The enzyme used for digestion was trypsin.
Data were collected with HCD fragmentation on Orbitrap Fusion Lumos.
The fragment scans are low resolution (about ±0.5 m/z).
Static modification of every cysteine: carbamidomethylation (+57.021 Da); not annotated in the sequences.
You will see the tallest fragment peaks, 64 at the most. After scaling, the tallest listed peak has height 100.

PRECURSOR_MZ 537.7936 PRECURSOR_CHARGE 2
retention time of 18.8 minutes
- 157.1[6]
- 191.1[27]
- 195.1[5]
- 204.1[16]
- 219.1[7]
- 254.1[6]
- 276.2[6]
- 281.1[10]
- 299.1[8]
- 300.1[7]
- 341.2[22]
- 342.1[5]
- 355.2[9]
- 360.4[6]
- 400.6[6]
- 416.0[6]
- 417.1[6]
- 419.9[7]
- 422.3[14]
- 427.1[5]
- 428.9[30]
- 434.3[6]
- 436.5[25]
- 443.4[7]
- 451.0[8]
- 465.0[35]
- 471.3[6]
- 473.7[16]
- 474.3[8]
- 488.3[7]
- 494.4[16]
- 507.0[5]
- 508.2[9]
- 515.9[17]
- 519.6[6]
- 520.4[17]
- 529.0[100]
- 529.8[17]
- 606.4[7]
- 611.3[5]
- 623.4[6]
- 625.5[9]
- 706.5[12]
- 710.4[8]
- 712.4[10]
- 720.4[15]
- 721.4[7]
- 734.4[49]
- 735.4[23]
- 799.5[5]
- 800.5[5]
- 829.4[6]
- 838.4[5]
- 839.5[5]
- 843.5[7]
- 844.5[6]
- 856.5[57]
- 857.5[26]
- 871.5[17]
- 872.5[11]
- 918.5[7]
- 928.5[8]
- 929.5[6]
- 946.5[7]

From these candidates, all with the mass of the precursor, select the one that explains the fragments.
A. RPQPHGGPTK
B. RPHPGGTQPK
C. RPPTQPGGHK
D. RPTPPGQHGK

Chosen: D (RPTPPGQHGK).

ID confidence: high
What each peak is:
m/z 204.1: y2
m/z 254.1: b2
m/z 341.2: y3
m/z 355.2: b3
m/z 434.3: b4-H2O
m/z 436.5: b8(2+)
m/z 465.0: b9(2+)
m/z 529.0: precursor-H2O(2+)
m/z 623.4: y6
m/z 720.4: y7
m/z 721.4: y7 isotope
m/z 734.4: b7
m/z 735.4: b7 isotope
m/z 843.5: a8
m/z 871.5: b8
m/z 872.5: b8 isotope
m/z 918.5: y9
m/z 928.5: b9
m/z 929.5: b9 isotope